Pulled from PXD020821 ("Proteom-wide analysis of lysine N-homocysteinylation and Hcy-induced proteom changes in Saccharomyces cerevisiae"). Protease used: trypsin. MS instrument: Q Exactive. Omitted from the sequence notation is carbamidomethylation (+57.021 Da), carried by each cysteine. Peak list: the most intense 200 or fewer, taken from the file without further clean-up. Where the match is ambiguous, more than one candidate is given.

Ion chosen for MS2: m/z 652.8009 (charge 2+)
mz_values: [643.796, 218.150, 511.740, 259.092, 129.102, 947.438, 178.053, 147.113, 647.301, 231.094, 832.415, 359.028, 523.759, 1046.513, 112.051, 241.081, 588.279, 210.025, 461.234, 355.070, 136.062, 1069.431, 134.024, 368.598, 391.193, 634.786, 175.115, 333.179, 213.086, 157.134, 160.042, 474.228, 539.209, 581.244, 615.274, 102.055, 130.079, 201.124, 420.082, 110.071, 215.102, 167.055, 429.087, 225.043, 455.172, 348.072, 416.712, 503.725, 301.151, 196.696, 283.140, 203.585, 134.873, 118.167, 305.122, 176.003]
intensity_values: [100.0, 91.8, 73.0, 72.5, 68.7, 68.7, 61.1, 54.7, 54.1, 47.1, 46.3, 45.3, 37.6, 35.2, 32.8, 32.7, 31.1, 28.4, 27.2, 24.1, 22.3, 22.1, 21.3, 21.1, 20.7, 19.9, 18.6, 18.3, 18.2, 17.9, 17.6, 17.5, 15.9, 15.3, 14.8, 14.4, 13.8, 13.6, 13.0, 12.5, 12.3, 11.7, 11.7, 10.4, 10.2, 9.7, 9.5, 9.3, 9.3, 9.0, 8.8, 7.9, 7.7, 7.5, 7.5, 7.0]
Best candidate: EEVDGKADGADAK
How sure: 99%
Elemental formula: C52H85N15O24; Theoretical neutral mass: 1303.5892 Da; Mass error: -1.5 ppm; Cleavages seen: 9 of 12; Source protein: Myosin-9 (Myh9, Q8VDD5); Protein positions: 1945-1957; Protein's organism: Mus musculus; Cleavage: one end was not made by the enzyme; Order not shown by the fragments: G5-K6, A7-D8, G9-A10
Annotation: 643.796 precursor-H2O++; 218.150 y2; 259.092 b2; 129.102 y1-H2O; 947.438 y10; 147.113 y1; 647.301 y7; 231.094 a2; 832.415 y9; 523.759 y11++; 1046.513 y11; 241.081 b2-H2O; 588.279 y12++; 461.234 y5; 1069.431 b11-H2O; 333.179 y3; 474.228 y10++; 102.055 a1; 201.124 y2-NH3; 215.102 VD internal; 455.172 b4-H2O; 416.712 y9++; 301.151 DGK internal